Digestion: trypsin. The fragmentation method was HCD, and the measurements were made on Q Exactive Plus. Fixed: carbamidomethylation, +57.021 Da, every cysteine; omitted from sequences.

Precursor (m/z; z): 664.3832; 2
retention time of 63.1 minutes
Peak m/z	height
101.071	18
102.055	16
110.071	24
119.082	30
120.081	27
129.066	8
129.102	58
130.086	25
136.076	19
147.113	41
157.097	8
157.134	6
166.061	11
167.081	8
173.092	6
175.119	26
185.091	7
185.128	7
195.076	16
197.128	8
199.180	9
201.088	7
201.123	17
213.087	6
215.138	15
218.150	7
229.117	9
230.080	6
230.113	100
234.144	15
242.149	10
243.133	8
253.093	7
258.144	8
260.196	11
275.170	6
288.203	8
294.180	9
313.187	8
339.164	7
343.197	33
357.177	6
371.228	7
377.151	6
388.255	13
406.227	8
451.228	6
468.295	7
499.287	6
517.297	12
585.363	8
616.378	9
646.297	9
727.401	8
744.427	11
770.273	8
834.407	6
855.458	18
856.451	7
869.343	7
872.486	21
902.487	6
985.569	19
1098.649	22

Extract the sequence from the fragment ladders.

A neutral mass of 1326.752 Da follows from the precursor at m/z 664.3832 with charge 2+.

y ions: C-terminus first, starting mass water plus a proton (19.018):
y1 147.113: +128.095 = K
y2 260.196: +113.083 = L/I
y3 388.255: +128.059 = Q
y4 517.297: +129.042 = E
y6 744.427: +227.130 = a gap, perhaps A + R, or L/I + N, or Q + V
y7 872.486: +128.059 = Q
y8 985.569: +113.083 = L/I
y9 1098.649: +113.080 = L/I
Last y ion to whole peptide (MH+): 229.11 = a gap, perhaps Q + T

Here is the b series, read from the N-terminus and starting from a proton (1.007):
b2 230.113: +229.106 = a gap, perhaps Q + T
b3 343.197: +113.084 = L/I

Together the steps give <229.106>LLQ<227.130>EQLK, with each open stretch written as its mass. L stands for leucine or isoleucine, which have the same mass.

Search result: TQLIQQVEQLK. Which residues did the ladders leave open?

229.106 = TQ (calculated 229.106)
227.130 = QV (calculated 227.127)
Whole peptide: calculated 1326.751 Da, measured 1326.752.

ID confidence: 99%
Annotated peaks: {"imm(Q)": 101.071, "imm(E)": 102.055, "y(1)-18": 129.102, "y(1)-17": 130.086, "y(1)": 147.113, "b(2)-17": 213.087, "b(2)": 230.113, "y(2)": 260.196, "internal-QVE-18": 339.164, "b(3)": 343.197, "internal-QVE": 357.177, "y(3)-17": 371.228, "y(3)": 388.255, "y(4)-18": 499.287, "y(4)": 517.297, "y(6)-17": 727.401, "y(6)": 744.427, "y(7)-17": 855.458, "y(7)": 872.486, "y(8)": 985.569, "y(9)": 1098.649}